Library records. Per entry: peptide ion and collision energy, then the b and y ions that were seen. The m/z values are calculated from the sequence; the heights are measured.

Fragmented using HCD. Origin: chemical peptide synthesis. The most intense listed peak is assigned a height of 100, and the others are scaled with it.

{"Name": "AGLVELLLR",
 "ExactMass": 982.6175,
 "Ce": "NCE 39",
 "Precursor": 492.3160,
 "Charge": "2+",
 "mz_values": [129.066, 175.119, 242.150, 288.203, 341.218, 371.745, 401.287, 514.371, 643.414, 742.482, 855.566, 912.588],
 "intensity_values": [6, 29, 33, 11, 2, 1, 16, 46, 100, 70, 6, 8],
 "ann": ["b2+", "y1+", "b3+", "y2+", "b4+", "y6++", "y3+", "y4+", "y5+", "y6+", "y7+", "y8+"]}

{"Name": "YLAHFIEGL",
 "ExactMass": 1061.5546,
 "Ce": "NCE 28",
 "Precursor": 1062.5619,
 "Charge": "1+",
 "mz_values": [277.155, 318.166, 485.251, 578.318, 632.319, 715.377, 745.403, 786.414, 874.446, 899.499, 931.467],
 "intensity_values": [1, 2, 50, 4, 100, 33, 66, 16, 57, 2, 18],
 "ann": ["b2+", "y3+", "b4+", "y5+", "b5+", "y6+", "b6+", "y7+", "b7+", "y8+", "b8+"]}

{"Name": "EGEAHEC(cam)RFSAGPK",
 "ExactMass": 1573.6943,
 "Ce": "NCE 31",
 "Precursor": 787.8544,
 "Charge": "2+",
 "mz_values": [147.113, 187.071, 244.166, 301.187, 316.114, 372.224, 387.151, 459.256, 524.210, 558.730, 594.783, 602.246, 606.325, 630.301, 637.765, 653.253, 666.275, 694.822, 714.802, 723.333, 762.426, 813.283, 922.456, 969.384, 1051.499, 1116.453, 1188.558, 1203.485, 1259.595, 1274.522, 1331.543],
 "intensity_values": [8, 5, 67, 80, 17, 29, 3, 17, 35, 3, 74, 9, 11, 100, 6, 24, 28, 15, 25, 60, 11, 4, 57, 8, 62, 5, 30, 14, 9, 29, 37],
 "ann": ["y1+", "b2+", "y2+", "y3+", "b3+", "y4+", "b4+", "y5+", "b5+", "b9++", "y10++", "b10++", "y6+", "y11++", "b11++", "b6+", "b12++", "y12++", "b13++", "y13++", "y7+", "b7+", "y8+", "b8+", "y9+", "b9+", "y10+", "b10+", "y11+", "b11+", "b12+"]}

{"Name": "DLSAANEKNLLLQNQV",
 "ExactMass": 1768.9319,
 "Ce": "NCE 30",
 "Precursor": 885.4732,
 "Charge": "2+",
 "mz_values": [229.118, 246.145, 316.150, 360.188, 387.187, 458.225, 472.228, 488.246, 528.770, 572.267, 585.312, 601.330, 641.854, 701.310, 705.883, 714.414, 762.904, 826.934, 829.405, 943.448, 1056.532, 1069.636, 1169.616, 1282.700, 1312.722, 1383.759, 1410.759, 1524.802],
 "intensity_values": [100, 45, 30, 76, 18, 22, 4, 42, 16, 8, 23, 28, 10, 34, 4, 8, 9, 37, 14, 34, 69, 10, 72, 40, 12, 8, 13, 5],
 "ann": ["b2+", "y2+", "b3+", "y3+", "b4+", "b5+", "b9++", "y4+", "b10++", "b6+", "b11++", "y5+", "b12++", "b7+", "b13++", "y6+", "b14++", "b15++", "b8+", "b9+", "b10+", "y9+", "b11+", "b12+", "y11+", "y12+", "b13+", "b14+"]}

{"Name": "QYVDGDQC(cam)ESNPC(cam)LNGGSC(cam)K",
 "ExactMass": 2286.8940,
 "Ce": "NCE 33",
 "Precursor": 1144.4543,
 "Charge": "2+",
 "mz_values": [292.129, 391.198, 451.197, 508.218, 622.261, 735.345, 992.429, 1106.472, 1193.504, 1322.546],
 "intensity_values": [9, 11, 7, 28, 44, 12, 100, 10, 21, 8],
 "ann": ["b2+", "b3+", "y4+", "y5+", "y6+", "y7+", "y9+", "y10+", "y11+", "y12+"]}

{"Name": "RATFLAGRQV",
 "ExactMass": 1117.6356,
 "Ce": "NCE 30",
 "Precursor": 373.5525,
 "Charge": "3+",
 "mz_values": [118.086, 228.146, 246.145, 265.656, 329.193, 402.246, 437.256, 459.267, 476.262, 501.286, 530.305, 589.346, 643.389, 660.383],
 "intensity_values": [2, 4, 2, 3, 23, 3, 2, 50, 91, 1, 100, 23, 9, 1],
 "ann": ["y1+", "b2+", "y2+", "y5++", "b3+", "y3+", "b8++", "y4+", "b4+", "b9++", "y5+", "b5+", "y6+", "b6+"]}

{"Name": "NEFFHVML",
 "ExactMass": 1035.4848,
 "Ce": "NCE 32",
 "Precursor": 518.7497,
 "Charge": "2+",
 "mz_values": [132.102, 244.093, 263.142, 338.148, 391.161, 499.270, 538.230, 646.338, 675.289, 774.357, 793.407],
 "intensity_values": [100, 71, 41, 12, 27, 42, 5, 39, 53, 41, 37],
 "ann": ["y1+", "b2+", "y2+", "b5++", "b3+", "y4+", "b4+", "y5+", "b5+", "b6+", "y6+"]}

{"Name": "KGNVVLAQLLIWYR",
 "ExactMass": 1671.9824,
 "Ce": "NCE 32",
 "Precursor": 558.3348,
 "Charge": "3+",
 "mz_values": [175.119, 306.197, 338.182, 341.716, 462.287, 498.303, 524.262, 611.388, 637.346, 682.425, 750.430, 810.483, 863.514, 923.567],
 "intensity_values": [22, 10, 12, 20, 11, 27, 61, 32, 100, 23, 61, 45, 28, 43],
 "ann": ["y1+", "b6++", "y2+", "b7++", "b9++", "b5+", "y3+", "b6+", "y4+", "b7+", "y5+", "b8+", "y6+", "b9+"]}

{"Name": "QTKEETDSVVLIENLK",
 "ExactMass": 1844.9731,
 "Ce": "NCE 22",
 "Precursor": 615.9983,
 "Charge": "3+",
 "mz_values": [147.113, 260.197, 308.687, 365.229, 374.240, 414.763, 416.688, 460.204, 464.297, 503.282, 507.813, 509.738, 559.272, 672.356, 717.341, 729.451, 736.878, 828.519, 832.368, 850.441, 919.400, 927.587, 1014.619, 1018.469, 1117.537, 1230.621],
 "intensity_values": [5, 2, 1, 14, 9, 27, 3, 19, 2, 26, 1, 62, 63, 6, 1, 100, 2, 70, 4, 2, 14, 5, 2, 31, 12, 2],
 "ann": ["y1+", "y2+", "y5++", "y6++", "y3+", "y7++", "b7++", "b8++", "y8++", "y4+", "y9++", "b9++", "b10++", "b12++", "b6+", "y6+", "b13++", "y7+", "b7+", "b15++", "b8+", "y8+", "y9+", "b9+", "b10+", "b11+"]}